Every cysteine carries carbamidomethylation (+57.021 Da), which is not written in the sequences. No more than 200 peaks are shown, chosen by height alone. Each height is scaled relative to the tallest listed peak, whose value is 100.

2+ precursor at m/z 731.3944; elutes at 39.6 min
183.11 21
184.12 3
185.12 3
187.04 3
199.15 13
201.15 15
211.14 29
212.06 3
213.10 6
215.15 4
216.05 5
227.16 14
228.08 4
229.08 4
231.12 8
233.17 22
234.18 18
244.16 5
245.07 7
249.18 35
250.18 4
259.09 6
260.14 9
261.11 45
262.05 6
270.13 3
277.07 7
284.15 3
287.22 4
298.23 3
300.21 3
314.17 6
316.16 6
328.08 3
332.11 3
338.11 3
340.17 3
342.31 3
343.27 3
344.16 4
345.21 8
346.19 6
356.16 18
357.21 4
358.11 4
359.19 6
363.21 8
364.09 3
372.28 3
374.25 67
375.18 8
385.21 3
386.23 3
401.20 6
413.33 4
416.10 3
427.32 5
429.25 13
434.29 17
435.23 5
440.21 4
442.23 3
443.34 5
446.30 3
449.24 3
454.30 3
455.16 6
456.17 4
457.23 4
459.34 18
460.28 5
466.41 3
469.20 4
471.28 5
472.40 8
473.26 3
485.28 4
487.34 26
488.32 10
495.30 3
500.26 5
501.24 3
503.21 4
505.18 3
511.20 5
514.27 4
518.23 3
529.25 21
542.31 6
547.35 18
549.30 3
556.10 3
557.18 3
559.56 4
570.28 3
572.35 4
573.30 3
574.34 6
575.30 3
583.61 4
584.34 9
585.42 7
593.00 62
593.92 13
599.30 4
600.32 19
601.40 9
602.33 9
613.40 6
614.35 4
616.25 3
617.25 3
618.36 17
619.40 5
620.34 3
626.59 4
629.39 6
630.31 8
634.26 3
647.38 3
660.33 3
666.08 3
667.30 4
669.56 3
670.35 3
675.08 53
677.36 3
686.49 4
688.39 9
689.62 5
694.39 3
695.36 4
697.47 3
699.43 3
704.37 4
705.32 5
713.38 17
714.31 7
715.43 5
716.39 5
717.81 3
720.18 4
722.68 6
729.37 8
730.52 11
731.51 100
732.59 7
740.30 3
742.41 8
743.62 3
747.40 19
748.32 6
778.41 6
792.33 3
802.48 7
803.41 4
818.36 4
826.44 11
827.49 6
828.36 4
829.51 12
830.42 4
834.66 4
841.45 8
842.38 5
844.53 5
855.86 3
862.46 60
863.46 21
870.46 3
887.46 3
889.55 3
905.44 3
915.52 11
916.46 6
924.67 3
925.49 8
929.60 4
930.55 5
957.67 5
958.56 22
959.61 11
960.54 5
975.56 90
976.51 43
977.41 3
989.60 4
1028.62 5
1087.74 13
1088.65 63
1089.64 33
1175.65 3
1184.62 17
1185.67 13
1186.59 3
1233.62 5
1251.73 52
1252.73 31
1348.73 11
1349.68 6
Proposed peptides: {"LPYIIDEALAESK": "high, 99%"}
Calculated mass: 1460.7763 Da; Mass error: -1.4 ppm; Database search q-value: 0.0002; Precursor neutral mass: 1460.774 Da; Order taken from the database: S12-K13
Ion assignments: 234.18 (y2+ +SK); 363.21 (y3+ +E); 434.29 (y4+ +A); 547.35 (y5+ +L); 618.36 (y6+ +A); 747.40 (y7+ +E); 862.46 (y8+ +D); 975.56 (y9+ +I); 1088.65 (y10+ +I); 1251.73 (y11+ +Y); 1348.73 (y12+ +P); 675.08 (y12++); 211.14 (b2+ +LP); 374.25 (b3+ +Y); 487.34 (b4+ +I); 600.32 (b5+ +I); 915.52 (b8+ +DEA); 1028.62 (b9+ +L); 345.21 (y3-H2O+); 529.25 (y5-H2O+); 729.37 (y7-H2O+); 958.56 (y9-NH3+); 356.16 (b3-H2O+); 697.47 (b6-H2O+); 826.44 (b7-H2O+); 183.11 (a2+); 459.34 (a4+); 357.21 (b3-H2O+ isotope); 364.09 (y3+ isotope); 375.18 (b3+ isotope); 435.23 (y4+ isotope); 619.40 (y6+ isotope); 748.32 (y7+ isotope); 827.49 (b7-H2O+ isotope); 863.46 (y8+ isotope); 916.46 (b8+ isotope); 959.61 (y9-NH3+ isotope); 976.51 (y9+ isotope); 1089.64 (y10+ isotope); 1252.73 (y11+ isotope); 1349.68 (y12+ isotope)

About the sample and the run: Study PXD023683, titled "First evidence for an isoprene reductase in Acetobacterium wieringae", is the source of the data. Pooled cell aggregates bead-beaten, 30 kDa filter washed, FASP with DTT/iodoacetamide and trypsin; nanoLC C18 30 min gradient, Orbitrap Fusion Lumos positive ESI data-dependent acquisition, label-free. The sample: organism: enrichment culture (Acetobacterium wieringae and Comamonas sp.); material: cells; medium: H2/bicarbonate minimal medium; treatment: isoprene; time: 10 days. Protease used: trypsin. Spectra from Orbitrap Fusion Lumos, fragmentation method HCD. Fragment tolerance: 0.5 m/z.